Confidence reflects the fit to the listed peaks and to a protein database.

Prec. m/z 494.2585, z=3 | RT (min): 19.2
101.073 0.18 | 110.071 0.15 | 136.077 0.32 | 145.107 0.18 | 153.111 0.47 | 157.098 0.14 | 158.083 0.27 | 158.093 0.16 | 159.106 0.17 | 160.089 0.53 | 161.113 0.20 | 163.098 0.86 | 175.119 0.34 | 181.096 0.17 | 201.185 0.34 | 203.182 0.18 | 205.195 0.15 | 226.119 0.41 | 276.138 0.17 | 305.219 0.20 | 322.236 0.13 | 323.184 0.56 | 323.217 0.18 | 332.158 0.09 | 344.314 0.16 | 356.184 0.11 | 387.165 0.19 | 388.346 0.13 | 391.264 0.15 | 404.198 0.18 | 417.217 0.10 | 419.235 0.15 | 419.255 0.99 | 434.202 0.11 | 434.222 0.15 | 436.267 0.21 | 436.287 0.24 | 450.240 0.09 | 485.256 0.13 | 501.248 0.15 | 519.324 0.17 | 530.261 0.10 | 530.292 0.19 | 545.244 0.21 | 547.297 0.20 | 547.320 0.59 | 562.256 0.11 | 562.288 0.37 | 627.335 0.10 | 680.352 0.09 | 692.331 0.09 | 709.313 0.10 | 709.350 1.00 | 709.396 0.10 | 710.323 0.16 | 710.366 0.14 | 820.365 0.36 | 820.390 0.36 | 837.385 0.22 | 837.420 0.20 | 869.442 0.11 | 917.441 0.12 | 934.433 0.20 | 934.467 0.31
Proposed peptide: (itraq8)-NQPQFQQMR
How sure: 99%
Mods: an iTRAQ 8-plex tag on the N-terminus; Molecular formula: C56[13C]7H101N20[15N]O18S; Precursor error: -1.5 ppm; From protein: UV excision repair protein RAD23 (RAD23B, A0ABI7WU66); Species: Felis catus; Observed mass: 1479.754 Da
Peak annotations: Imm-Q (101.073), y(1)-NH3 (158.093), y(1) (175.119), a(1) (391.264), int. QFQ (404.198), b(1) (419.255), y(3) (434.222), int. QPQF (501.248), a(2) (519.324), b(2)-NH3 (530.292), y(4)-NH3 (545.244), b(2) (547.320), y(4) (562.288), b(3)-NH3 (627.335), y(5)-NH3 (692.331), y(5) (709.350), y(6)-NH3 (820.365), y(6) (837.420), y(7)-NH3 (917.441), y(7) (934.467)

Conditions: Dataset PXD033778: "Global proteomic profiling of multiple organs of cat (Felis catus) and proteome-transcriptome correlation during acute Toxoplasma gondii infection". Sample organism: Felis catus. Experimental condition: time: 7 days post-infection. The proteins were cleaved with trypsin. Spectra from TripleTOF 5600.